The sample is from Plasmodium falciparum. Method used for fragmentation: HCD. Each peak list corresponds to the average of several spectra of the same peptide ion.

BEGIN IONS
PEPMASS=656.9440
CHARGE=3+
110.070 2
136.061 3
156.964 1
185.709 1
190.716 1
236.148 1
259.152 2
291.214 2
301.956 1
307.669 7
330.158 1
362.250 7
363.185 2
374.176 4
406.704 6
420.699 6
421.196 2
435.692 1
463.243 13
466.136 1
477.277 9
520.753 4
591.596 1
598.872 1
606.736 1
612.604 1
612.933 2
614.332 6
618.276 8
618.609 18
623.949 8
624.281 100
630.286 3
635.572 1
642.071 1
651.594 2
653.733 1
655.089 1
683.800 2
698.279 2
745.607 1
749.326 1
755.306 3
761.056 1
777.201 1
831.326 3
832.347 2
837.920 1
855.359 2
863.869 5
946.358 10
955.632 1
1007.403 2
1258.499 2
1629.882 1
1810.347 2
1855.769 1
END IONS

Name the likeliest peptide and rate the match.
(itraq4)-NDNNNDDIS(ph)EHDAK(itraq4) (prob. 99%)

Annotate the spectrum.
ion	m/z
y1	291.214
y2	362.250
y3	477.277
y4	614.332
y4²⁺	307.669
b1	259.152
b2	374.176
b6	831.326
b7	946.358
y5-H2O²⁺	363.185
y6-H3PO4²⁺	406.704
y7-H3PO4²⁺	463.243
y8-H3PO4²⁺	520.753
y12-H3PO4²⁺	749.326
b12-H3PO4²⁺	755.306
precursor-H3PO4³⁺	624.281
H immonium	110.070